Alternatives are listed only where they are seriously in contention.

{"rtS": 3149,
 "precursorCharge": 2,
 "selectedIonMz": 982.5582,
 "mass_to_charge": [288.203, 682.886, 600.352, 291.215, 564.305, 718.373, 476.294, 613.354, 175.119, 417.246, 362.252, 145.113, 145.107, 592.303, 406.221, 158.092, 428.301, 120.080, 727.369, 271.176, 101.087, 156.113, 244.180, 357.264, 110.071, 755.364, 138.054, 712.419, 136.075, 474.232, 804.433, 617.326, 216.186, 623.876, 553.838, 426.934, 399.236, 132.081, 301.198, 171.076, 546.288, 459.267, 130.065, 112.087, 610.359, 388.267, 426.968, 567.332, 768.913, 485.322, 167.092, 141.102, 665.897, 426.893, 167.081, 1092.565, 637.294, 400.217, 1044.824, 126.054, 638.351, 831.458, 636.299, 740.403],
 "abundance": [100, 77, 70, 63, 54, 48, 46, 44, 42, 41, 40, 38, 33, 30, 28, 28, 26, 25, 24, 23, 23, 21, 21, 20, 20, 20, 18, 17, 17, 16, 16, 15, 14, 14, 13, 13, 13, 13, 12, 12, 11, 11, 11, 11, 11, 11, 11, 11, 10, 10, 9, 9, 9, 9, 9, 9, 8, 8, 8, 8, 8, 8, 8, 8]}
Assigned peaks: 175.119 (y1), 288.203 (y2), 417.246 (y3), 546.288 (y4), 617.326 (y5), 718.373 (y6), 831.458 (y7), 1092.565 (y9), 682.886 (y10 2+), 740.403 (y11 2+), 768.913 (y12 2+), 804.433 (y13 2+), 244.180 (b1), 357.264 (b2), 428.301 (b3), 485.322 (b4), 600.352 (b5), 567.332 (b8 2+), 623.876 (b9 2+), 158.092 (y1-NH3), 271.176 (y2-NH3), 399.236 (y3-H2O), 400.217 (y3-NH3), 216.186 (a1), 112.087 (immonium R-NH3), 120.080 (immonium F)
Candidates:
1. (itraq4)-VLAGDK(itraq4)NFITAEELR (99%)
Chemical formula: C82[13C]6H146N22[15N]2O26
Monoisotopic mass: 1963.0982 Da
Matched intensity: 47%
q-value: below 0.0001
Protein: Alpha-actinin-4 (ACTN4, O43707)
Position in protein: 854-868
Organism: Homo sapiens
Neutral mass: 1963.102 Da

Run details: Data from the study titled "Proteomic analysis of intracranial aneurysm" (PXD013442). The biological material was derived from Homo sapiens. Sample conditions: material: brain vessel tissue; groups in itraq mix: control and three intracranial aneurysm subgroups (pooled). Proteins were digested with trypsin. Setup: LTQ Orbitrap, HCD.